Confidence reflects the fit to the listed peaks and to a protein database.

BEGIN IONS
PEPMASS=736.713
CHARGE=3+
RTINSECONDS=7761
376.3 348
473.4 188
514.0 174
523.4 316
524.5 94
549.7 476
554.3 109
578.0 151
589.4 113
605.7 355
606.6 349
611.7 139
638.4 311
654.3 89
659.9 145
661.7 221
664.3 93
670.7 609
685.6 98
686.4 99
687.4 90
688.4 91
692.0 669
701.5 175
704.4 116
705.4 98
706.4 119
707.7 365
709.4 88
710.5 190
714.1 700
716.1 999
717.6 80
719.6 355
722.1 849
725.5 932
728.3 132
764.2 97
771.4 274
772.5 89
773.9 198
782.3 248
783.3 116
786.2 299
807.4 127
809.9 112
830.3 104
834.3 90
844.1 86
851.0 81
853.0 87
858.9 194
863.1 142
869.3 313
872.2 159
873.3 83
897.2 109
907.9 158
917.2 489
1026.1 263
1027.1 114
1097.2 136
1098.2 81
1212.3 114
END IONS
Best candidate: [TMT6plex]-SAMGSSLYALESGSDFK[TMT6plex] (99%)
Modifications: a TMT 6/10/11-plex tag on the N-terminus and a TMT 6/10/11-plex tag on K17; Monoisotopic mass: 2207.1186 Da; Share of listed intensity explained: 39%; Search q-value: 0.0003; Protein match: Isoform 2 of Extracellular matrix organizing protein FRAS1 (FRAS1, Q86XX4-2); Position in protein: 2716-2732; Stretches of unproven order: S1-Y8
Explained peaks: 376.3 y1, 514.0 b8^2+, 523.4 y2, 524.5 y2 iso1, 549.7 b9^2+, 605.7 b10^2+, 638.4 y3, 670.7 b11^2+, 714.1 b12^2+, 725.5 y4, 782.3 y5, 783.3 y5 iso1, 786.2 b14^2+, 869.3 y6, 917.2 b16^2+

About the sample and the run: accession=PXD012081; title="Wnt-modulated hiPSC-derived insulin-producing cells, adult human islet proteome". Sample species: Homo sapiens. Conditions of this sample: run type: fraction series; material: hiPSC-derived pancreatic endocrine cells and adult pancreatic islets (mixed in TMT pool); extract: basic pH reversed-phase peptide fraction. Proteolysis was carried out with trypsin. Fragmentation by CID; spectra measured on Orbitrap Fusion. MS2 resolution: low (0.5 m/z tolerance).